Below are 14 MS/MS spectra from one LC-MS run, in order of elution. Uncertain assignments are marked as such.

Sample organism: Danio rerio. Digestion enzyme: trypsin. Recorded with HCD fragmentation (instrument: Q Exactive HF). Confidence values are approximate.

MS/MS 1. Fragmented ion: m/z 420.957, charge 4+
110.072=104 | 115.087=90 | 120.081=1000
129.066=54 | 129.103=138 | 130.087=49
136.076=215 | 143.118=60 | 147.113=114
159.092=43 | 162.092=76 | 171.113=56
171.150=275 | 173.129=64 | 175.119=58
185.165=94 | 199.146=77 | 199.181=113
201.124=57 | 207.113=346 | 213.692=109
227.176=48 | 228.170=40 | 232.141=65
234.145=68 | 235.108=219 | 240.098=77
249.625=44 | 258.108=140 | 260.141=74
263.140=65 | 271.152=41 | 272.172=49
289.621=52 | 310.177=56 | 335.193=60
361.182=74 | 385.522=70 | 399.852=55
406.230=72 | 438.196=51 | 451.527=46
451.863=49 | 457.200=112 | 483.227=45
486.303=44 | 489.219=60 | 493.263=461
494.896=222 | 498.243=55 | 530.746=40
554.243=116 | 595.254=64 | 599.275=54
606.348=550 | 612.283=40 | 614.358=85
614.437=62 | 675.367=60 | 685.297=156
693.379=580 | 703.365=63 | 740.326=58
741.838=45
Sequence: VVLGDHD(cam)IYNHEGR, low, 55%; else VVLGDH(cam)DIYNHEGR, very low, 15%
The fragments leave the site open.
Marked peaks (top candidate): 175.12 is y1, 232.14 is y2, 361.18 is y3, 498.24 is y4, 249.63 is y4++, 612.28 is y5, 530.75 is y8++, 599.28 is y9++, 399.85 is y9+++, 438.20 is y10+++, 685.30 is y11++, 457.20 is y11+++, 741.84 is y12++, 494.90 is y12+++, 199.15 is b2, 595.25 is y5-NH3, 171.15 is a2, 110.07 is imm H, 136.08 is imm Y

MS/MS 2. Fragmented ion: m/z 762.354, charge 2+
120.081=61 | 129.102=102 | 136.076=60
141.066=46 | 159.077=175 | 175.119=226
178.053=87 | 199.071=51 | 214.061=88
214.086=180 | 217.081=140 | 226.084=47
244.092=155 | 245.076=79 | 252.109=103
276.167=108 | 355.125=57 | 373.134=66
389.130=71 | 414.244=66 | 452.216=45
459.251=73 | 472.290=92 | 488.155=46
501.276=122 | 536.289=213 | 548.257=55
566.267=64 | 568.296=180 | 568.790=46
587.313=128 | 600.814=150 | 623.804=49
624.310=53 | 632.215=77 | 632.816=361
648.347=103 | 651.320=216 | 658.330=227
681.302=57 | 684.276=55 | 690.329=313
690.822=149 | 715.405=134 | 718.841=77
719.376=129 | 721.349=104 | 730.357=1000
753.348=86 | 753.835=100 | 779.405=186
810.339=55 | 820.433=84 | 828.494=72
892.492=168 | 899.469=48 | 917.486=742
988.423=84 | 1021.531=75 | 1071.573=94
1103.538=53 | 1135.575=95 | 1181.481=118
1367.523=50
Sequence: SGN(deam)ENELKDM(ox)ITR, high, 99%
Organism: Danio rerio
Marked peaks: 175.12 is y1, 276.17 is y2, 536.29 is y4, 651.32 is y5, 779.41 is y6, 892.49 is y7, 1021.53 is y8, 1135.58 is y9, 568.30 is y9++, 632.82 is y10++, 690.33 is y11++, 718.84 is y12++, 389.13 is b4, 632.22 is b6, 988.42 is b9, 472.29 is y4-CH4SO, 587.31 is y5-CH4SO, 828.49 is y7-CH4SO, 600.81 is y10-CH4SO++, 623.80 is y10-H2O++, 624.31 is y10-NH3++, 658.33 is y11-CH4SO++, 730.36 is precursor-CH4SO++, 753.35 is precursor-H2O++, 753.84 is precursor-NH3++, 355.13 is ENE-H2O internal, 373.13 is ENE internal

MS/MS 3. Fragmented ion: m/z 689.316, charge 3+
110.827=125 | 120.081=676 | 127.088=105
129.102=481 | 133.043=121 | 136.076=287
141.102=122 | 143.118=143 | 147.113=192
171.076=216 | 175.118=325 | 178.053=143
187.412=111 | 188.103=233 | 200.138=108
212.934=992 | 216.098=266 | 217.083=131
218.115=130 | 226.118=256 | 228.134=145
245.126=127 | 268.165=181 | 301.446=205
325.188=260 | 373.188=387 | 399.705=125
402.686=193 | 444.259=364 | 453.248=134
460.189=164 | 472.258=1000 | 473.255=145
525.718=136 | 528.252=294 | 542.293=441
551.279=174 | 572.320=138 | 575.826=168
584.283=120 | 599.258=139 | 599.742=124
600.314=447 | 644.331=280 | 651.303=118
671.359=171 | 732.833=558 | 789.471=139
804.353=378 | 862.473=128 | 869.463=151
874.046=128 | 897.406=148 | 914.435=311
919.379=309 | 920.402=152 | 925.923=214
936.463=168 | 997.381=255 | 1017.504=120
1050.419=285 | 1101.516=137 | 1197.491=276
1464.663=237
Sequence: NTGSNKPAVFMDC(cam)GFH(cam)AR, medium, 70%
Marked peaks: 175.12 is y1, 644.33 is y5, 804.35 is y6, 402.69 is y6++, 919.38 is y7, 460.19 is y7++, 1050.42 is y8, 525.72 is y8++, 1197.49 is y9, 599.26 is y9++, 1464.66 is y12, 732.83 is y12++, 897.41 is y15++, 925.92 is y16++, 651.30 is y17+++, 216.10 is b2, 869.46 is b9, 584.28 is b6-H2O, 188.10 is a2, 245.13 is a3, 268.17 is PAV internal, 120.08 is imm F, 133.04 is imm C(cam)

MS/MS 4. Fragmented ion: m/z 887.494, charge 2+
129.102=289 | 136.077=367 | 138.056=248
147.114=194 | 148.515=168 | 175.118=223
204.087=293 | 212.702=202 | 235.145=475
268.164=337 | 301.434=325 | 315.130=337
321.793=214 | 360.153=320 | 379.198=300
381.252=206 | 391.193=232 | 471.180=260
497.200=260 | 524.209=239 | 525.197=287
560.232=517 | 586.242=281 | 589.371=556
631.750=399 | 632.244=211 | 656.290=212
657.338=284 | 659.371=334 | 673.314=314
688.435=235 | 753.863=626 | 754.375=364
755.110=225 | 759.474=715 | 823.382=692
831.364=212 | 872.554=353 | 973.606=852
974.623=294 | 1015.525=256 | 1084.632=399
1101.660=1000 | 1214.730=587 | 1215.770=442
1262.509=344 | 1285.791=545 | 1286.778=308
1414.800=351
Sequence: SSNAEAIQTIAVGK(cam)SIK, medium, 70%
Marked peaks: 147.11 is y1, 589.37 is y5, 688.44 is y6, 759.47 is y7, 872.55 is y8, 973.61 is y9, 1101.66 is y10, 1214.73 is y11, 1285.79 is y12, 1414.80 is y13, 360.15 is b4, 560.23 is b6, 673.31 is b7, 1015.53 is b10, 129.10 is y1-H2O, 1084.63 is y10-NH3, 471.18 is b5-H2O, 656.29 is b7-NH3, 315.13 is NAE internal

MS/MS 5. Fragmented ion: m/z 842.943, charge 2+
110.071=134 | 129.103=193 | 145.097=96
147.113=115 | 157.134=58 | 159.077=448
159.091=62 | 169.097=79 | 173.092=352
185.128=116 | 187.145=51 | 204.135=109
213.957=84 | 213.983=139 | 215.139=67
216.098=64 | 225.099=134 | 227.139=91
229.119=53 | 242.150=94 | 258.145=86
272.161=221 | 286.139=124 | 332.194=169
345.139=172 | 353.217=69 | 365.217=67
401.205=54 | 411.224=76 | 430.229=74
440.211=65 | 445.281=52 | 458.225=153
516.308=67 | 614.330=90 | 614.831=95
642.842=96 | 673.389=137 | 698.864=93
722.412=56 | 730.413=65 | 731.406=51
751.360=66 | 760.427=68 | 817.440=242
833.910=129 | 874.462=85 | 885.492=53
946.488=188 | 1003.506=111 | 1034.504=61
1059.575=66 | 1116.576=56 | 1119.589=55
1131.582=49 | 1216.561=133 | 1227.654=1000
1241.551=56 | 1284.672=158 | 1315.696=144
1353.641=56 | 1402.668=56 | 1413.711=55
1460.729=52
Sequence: TAVE(cam)PALEGSPTAGSLK, medium, 75%
Marked peaks: 147.11 is y1, 673.39 is y7, 760.43 is y8, 817.44 is y9, 946.49 is y10, 1059.58 is y11, 1227.65 is y13, 614.33 is y13++, 1413.71 is y14, 173.09 is b2, 272.16 is b3, 458.23 is b4, 129.10 is y1-H2O, 698.86 is y14-NH3++, 440.21 is b4-H2O, 145.10 is a2, 430.23 is a4, 216.10 is AGS internal, 258.15 is GSL internal, 286.14 is SPT internal, 411.22 is PALE internal, 614.83 is y13++ isotope

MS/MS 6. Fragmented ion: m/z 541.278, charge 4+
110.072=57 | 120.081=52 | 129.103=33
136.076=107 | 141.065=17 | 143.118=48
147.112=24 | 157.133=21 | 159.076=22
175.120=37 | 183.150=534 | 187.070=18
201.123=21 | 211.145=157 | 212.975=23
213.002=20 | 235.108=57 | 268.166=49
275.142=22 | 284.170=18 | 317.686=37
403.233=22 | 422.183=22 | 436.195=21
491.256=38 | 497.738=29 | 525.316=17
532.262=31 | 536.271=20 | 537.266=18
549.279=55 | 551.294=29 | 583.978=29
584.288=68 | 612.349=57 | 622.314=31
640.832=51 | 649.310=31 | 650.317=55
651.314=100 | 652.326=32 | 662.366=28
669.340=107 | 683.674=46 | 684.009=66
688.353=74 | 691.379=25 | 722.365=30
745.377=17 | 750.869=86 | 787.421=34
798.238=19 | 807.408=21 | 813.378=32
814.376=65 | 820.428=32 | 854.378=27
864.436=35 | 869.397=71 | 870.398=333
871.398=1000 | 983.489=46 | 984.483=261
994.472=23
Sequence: LPSHNIYGLGEH(cam)VHQTFR, medium, 70%
Marked peaks: 175.12 is y1, 551.29 is y4, 688.35 is y5, 787.42 is y6, 491.26 is y7++, 584.29 is y9++, 640.83 is y10++, 669.34 is y11++, 750.87 is y12++, 807.41 is y13++, 864.44 is y14++, 622.31 is y15+++, 683.67 is y17+++, 211.15 is b2, 549.28 is b5, 275.14 is b5++, 662.37 is b6, 183.15 is a2, 436.20 is PSHN internal, 110.07 is imm H, 120.08 is imm F, 136.08 is imm Y, 684.01 is y17+++ isotope

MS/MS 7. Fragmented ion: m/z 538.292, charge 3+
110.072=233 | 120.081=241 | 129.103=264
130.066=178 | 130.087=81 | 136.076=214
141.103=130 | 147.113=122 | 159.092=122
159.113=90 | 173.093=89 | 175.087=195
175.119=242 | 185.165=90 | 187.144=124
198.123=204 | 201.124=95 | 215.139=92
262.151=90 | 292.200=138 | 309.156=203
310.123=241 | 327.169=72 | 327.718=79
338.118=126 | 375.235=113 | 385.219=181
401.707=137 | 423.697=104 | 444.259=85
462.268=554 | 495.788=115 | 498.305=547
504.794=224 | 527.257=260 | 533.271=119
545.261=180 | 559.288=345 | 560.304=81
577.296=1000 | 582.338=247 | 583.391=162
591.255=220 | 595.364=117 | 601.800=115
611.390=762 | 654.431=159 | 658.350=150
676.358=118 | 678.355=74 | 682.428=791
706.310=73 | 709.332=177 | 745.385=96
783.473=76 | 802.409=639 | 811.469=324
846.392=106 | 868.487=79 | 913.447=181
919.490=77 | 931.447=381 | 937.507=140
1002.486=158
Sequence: IRDLLAEGS(-h2o)VDSLSR, fairly high, 85%
Organism: Danio rerio
Marked peaks: 175.12 is y1, 262.15 is y2, 375.24 is y3, 462.27 is y4, 577.30 is y5, 676.36 is y6, 745.39 is y7, 802.41 is y8, 401.71 is y8++, 931.45 is y9, 1002.49 is y10, 385.22 is b3, 498.31 is b4, 611.39 is b5, 682.43 is b6, 811.47 is b7, 868.49 is b8, 937.51 is b9, 444.26 is y4-H2O, 559.29 is y5-H2O, 658.35 is y6-H2O, 913.45 is y9-H2O, 919.49 is b9-H2O, 583.39 is a5, 654.43 is a6, 783.47 is a7, 201.12 is SL internal

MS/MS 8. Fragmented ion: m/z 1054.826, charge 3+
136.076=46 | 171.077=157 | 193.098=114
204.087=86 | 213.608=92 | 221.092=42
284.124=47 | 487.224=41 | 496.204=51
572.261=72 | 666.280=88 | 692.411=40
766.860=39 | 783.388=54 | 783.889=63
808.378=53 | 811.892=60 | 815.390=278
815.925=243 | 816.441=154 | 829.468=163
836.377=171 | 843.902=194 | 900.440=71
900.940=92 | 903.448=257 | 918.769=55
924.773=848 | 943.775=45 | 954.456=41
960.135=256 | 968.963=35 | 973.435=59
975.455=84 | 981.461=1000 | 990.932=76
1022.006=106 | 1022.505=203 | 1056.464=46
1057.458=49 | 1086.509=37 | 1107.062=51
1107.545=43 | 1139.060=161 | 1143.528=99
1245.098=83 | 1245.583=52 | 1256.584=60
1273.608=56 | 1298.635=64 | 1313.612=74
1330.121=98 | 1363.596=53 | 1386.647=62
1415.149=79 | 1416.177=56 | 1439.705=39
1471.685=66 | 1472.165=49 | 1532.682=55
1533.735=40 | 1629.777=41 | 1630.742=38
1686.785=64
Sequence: GYP(ox)GP(ox)P(ox)GPDGIP(ox)GHIGPP(ox)GPSSM(ox)DHGFLVTR, medium, 65%
Marked peaks: 692.41 is y6, 829.47 is y7, 766.86 is y14++, 1629.78 is y15, 815.39 is y15++, 1686.79 is y16, 843.90 is y16++, 900.44 is y17++, 968.96 is y18++, 1139.06 is y22++, 1245.10 is y24++, 1273.61 is y25++, 1330.12 is y26++, 1386.65 is y27++, 1415.15 is y28++, 943.78 is y28+++, 1471.69 is y29++, 981.46 is y29+++, 221.09 is b2, 1056.46 is b11, 1363.60 is b14, 1630.74 is b17, 783.39 is y15-CH4SO++, 1107.06 is y22-CH4SO++, 193.10 is a2, 284.12 is P(ox)GP(ox) internal, 496.20 is P(ox)P(ox)GPD internal, 136.08 is imm Y, 783.89 is y15-CH4SO++ isotope, 900.94 is y17++ isotope, 1057.46 is b11 isotope

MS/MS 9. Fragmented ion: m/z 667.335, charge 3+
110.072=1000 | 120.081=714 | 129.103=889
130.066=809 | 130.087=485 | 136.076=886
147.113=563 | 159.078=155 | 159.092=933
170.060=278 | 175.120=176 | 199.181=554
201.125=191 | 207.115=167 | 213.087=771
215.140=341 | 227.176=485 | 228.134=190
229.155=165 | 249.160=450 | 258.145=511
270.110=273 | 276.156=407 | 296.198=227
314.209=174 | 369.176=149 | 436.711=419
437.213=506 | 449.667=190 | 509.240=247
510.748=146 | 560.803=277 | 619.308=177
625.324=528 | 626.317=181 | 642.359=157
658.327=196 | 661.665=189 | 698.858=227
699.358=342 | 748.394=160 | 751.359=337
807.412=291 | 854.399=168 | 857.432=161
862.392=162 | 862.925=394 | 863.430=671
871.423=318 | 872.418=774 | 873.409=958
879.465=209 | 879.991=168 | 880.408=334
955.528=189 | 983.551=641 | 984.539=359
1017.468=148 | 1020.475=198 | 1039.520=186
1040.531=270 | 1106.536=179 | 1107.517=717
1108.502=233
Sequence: GTT(fo)VVRPMLHEFVNDEK, low, 60%; else (fo)-GTTVVRPMLHEFVNDEK, very low, 20%; else GT(fo)TVVRPMLHEFVNDEK, very low, 5%
The fragments leave the site open.
Organism: Danio rerio
Marked peaks (top candidate): 147.11 is y1, 276.16 is y2, 751.36 is y6, 880.41 is y7, 1017.47 is y8, 509.24 is y8++, 807.41 is y13++, 159.08 is b2, 642.36 is b6, 560.80 is b10++, 625.32 is b11++, 698.86 is b12++, 748.39 is b13++, 862.93 is b15++, 129.10 is y1-H2O, 130.09 is y1-NH3, 258.15 is y2-H2O, 862.39 is y7-H2O, 270.11 is b3-H2O, 369.18 is b4-H2O, 661.67 is precursor-NH3+++, 110.07 is imm H, 120.08 is imm F, 699.36 is b12++ isotope, 863.43 is b15++ isotope

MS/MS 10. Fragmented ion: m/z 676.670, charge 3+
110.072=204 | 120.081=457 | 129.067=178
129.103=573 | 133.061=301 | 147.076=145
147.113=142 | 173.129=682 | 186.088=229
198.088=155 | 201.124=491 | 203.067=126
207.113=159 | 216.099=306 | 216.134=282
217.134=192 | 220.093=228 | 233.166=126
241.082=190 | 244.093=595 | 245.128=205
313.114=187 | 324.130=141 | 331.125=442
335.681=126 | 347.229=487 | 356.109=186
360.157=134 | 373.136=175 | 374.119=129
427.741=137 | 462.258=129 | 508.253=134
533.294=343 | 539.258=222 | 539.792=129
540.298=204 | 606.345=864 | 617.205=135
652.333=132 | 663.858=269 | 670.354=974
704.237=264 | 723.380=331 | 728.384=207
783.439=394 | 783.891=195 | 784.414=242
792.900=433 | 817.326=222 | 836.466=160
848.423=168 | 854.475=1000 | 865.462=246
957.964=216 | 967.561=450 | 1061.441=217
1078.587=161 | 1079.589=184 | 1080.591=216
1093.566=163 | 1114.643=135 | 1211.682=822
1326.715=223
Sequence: ISN(deam)QEEDPFIAIHADSKL, fairly high, 85%; else ISNQ(deam)EEDPFIAIHADSKL, very low, 10%
The fragments leave the site open.
Organism: Danio rerio
Marked peaks (top candidate): 347.23 is y3, 462.26 is y4, 533.29 is y5, 670.35 is y6, 335.68 is y6++, 783.44 is y7, 854.48 is y8, 427.74 is y8++, 967.56 is y9, 1211.68 is y11, 606.35 is y11++, 1326.72 is y12, 663.86 is y12++, 728.38 is y13++, 792.90 is y14++, 957.96 is y17++, 201.12 is b2, 817.33 is b7, 1061.44 is b9, 836.47 is y8-H2O, 783.89 is y14-H2O++, 848.42 is y15-NH3++, 173.13 is a2, 203.07 is SN(deam) internal, 216.10 is N(deam)Q-CO internal, 216.13 is SK internal, 217.13 is PF-CO internal, 244.09 is N(deam)Q internal, 245.13 is PF internal, 313.11 is SN(deam)Q-H2O internal, 324.13 is HAD internal, 331.13 is SN(deam)Q internal, 356.11 is EED-H2O internal, 360.16 is DPF internal, 373.14 is N(deam)QE internal, 374.12 is EED internal, 110.07 is imm H, 120.08 is imm F

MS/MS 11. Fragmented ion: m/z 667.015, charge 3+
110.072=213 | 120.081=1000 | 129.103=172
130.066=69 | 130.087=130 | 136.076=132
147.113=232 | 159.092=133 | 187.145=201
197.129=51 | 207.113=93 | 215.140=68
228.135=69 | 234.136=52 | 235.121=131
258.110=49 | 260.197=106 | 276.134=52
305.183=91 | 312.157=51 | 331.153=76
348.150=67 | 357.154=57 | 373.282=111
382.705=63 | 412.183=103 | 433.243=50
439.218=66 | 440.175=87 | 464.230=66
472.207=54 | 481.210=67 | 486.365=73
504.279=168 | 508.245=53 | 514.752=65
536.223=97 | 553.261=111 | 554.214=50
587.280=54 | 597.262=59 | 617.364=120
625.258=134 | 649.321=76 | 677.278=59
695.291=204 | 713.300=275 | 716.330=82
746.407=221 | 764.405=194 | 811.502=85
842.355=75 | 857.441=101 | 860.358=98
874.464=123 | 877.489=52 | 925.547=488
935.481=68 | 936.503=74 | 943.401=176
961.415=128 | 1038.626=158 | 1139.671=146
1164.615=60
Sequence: HPNYNSFTINN(-nh3)DILLIK, low, 50%; else HPNYNSFTIN(-nh3)NDILLIK, very low, 20%
The fragments leave the site open.
Marked peaks (top candidate): 147.11 is y1, 260.20 is y2, 373.28 is y3, 187.15 is y3++, 486.37 is y4, 811.50 is y7, 925.55 is y8, 1038.63 is y9, 1139.67 is y10, 235.12 is b2, 713.30 is b6, 357.15 is b6++, 860.36 is b7, 961.42 is b8, 481.21 is b8++, 129.10 is y1-H2O, 130.09 is y1-NH3, 874.46 is y15-NH3++, 331.15 is b3-H2O, 695.29 is b6-H2O, 348.15 is b6-H2O++, 842.36 is b7-H2O, 943.40 is b8-H2O, 472.21 is b8-H2O++, 197.13 is TI-H2O internal, 215.14 is TI internal, 228.14 is IN internal, 439.22 is N(-nh3)DIL internal, 110.07 is imm H, 120.08 is imm F, 136.08 is imm Y

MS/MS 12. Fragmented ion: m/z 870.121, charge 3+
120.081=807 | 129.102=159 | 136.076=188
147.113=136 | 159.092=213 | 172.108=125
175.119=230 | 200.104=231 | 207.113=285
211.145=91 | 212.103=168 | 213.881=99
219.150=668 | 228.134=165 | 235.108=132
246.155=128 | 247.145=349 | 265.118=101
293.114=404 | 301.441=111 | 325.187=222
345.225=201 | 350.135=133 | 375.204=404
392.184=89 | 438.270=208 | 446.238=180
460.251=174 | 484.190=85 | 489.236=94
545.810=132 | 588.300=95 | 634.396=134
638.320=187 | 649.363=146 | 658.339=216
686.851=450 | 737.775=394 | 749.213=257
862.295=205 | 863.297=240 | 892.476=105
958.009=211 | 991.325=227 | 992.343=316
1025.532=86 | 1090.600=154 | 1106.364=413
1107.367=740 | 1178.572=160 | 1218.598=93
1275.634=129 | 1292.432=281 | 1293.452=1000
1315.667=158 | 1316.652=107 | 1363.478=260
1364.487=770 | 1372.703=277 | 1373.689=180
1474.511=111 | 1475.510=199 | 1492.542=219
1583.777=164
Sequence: YEVPVPLNLPNPPPLWGE(cam)QTYK, very low, 35%
Marked peaks: 147.11 is y1, 1178.57 is y9, 1275.63 is y10, 638.32 is y10++, 1372.70 is y11, 686.85 is y11++, 1583.78 is y13, 293.11 is b2, 392.18 is b3, 489.24 is b4, 588.30 is b5, 129.10 is y1-H2O, 265.12 is a2, 136.08 is imm Y, 159.09 is imm W

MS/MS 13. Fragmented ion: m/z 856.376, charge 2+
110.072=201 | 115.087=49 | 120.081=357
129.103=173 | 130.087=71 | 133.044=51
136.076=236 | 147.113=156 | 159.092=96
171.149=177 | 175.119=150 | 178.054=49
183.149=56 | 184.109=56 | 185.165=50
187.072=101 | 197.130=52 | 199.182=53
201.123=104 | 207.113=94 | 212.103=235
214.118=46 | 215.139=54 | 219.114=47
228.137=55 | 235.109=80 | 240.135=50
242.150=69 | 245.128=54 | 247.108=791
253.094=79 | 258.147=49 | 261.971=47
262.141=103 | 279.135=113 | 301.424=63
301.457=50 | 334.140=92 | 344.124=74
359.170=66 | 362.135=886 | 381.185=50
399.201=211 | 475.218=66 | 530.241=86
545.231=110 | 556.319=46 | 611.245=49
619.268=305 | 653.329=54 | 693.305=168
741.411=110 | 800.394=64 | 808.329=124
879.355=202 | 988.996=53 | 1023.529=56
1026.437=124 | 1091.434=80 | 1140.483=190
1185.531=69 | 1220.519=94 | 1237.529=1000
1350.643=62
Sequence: (fo)-FADLPNFADYMHDK, medium, 80%
Marked peaks: 147.11 is y1, 262.14 is y2, 399.20 is y3, 530.24 is y4, 693.31 is y5, 808.33 is y6, 1026.44 is y8, 1140.48 is y9, 1237.53 is y10, 619.27 is y10++, 247.11 is b2, 362.14 is b3, 475.22 is b4, 129.10 is y1-H2O, 130.09 is y1-NH3, 381.19 is y3-H2O, 1220.52 is y10-NH3, 344.12 is b3-H2O, 219.11 is a2, 334.14 is a3, 184.11 is PN-CO internal, 187.07 is AD internal, 212.10 is PN internal, 253.09 is HD internal, 359.17 is PNF internal, 110.07 is imm H, 120.08 is imm F, 136.08 is imm Y

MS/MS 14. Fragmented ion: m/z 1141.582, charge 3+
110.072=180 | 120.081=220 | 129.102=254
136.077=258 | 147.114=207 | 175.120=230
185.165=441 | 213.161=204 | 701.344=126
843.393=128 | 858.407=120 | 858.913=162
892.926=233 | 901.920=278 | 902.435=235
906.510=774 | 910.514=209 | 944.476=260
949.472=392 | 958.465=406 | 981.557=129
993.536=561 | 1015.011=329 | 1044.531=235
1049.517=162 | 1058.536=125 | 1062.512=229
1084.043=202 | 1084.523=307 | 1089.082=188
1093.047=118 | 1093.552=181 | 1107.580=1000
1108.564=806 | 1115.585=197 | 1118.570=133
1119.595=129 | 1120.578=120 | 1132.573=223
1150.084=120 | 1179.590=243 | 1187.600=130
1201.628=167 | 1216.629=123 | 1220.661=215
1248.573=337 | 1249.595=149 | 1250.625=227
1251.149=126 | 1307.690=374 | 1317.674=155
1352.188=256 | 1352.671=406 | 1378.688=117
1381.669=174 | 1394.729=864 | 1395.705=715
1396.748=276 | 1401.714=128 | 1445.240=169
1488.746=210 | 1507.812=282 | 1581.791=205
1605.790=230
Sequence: VLSFSSVSDVH(cam)SHFESLISSINSPSASYILR, very low, 30%; else VLSFSSVSDVHSH(cam)FESLISSINSPSASYILR, very low, 30%; else VLSFSSVSDVHSHFE(cam)SLISSINSPSASYILR, very low, 10%
The fragments leave the site open.
Marked peaks (top candidate): 175.12 is y1, 906.51 is y8, 993.54 is y9, 1107.58 is y10, 1220.66 is y11, 1307.69 is y12, 1394.73 is y13, 1507.81 is y14, 1201.63 is y21++, 1251.15 is y22++, 1352.19 is y24++, 1401.71 is y25++, 1445.24 is y26++, 1488.75 is y27++, 1605.79 is y29++, 1108.56 is y30+++, 213.16 is b2, 858.41 is b15++, 901.92 is b16++, 958.47 is b17++, 1015.01 is b18++, 1058.54 is b19++, 892.93 is b16-H2O++, 949.47 is b17-H2O++, 1049.52 is b19-H2O++, 1093.05 is b20-H2O++, 1250.63 is b23-NH3++, 185.17 is a2, 110.07 is imm H, 120.08 is imm F, 136.08 is imm Y, 858.91 is b15++ isotope, 1093.55 is b20-H2O++ isotope